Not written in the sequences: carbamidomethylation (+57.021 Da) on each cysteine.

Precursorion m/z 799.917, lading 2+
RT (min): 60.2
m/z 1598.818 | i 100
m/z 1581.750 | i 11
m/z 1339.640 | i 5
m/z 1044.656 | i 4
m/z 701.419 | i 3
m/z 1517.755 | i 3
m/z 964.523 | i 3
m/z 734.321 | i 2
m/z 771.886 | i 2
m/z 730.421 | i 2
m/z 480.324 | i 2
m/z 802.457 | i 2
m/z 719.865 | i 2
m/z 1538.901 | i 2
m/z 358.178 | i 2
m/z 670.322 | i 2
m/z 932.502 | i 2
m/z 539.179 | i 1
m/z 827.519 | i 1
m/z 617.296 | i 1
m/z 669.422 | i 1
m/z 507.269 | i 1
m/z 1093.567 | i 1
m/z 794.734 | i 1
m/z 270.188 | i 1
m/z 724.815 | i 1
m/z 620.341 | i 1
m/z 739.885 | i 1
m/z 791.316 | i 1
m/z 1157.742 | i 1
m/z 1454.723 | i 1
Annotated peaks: {"270.188": "b2 +RI", "480.324": "b4 +PL", "730.421": "b6 +YS", "964.523": "b8 +AY", "1093.567": "b9 +E", "1339.640": "b11 +MD", "670.322": "b11^2+", "617.296": "y5-H2O", "1598.818": "precursor"}
Match: RIPLYSAYEMDIK (confidence 90%)
PTMs: none; Molecular formula: C73H115N17O21S; Calculated mass: 1597.8174 Da; Bonds covered: 6 of 12

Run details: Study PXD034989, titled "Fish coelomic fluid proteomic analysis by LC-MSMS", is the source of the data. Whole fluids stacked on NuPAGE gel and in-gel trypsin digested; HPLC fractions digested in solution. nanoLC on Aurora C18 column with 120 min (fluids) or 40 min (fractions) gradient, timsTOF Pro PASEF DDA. Digestion: trypsin. MS/MS acquired on timsTOF Pro.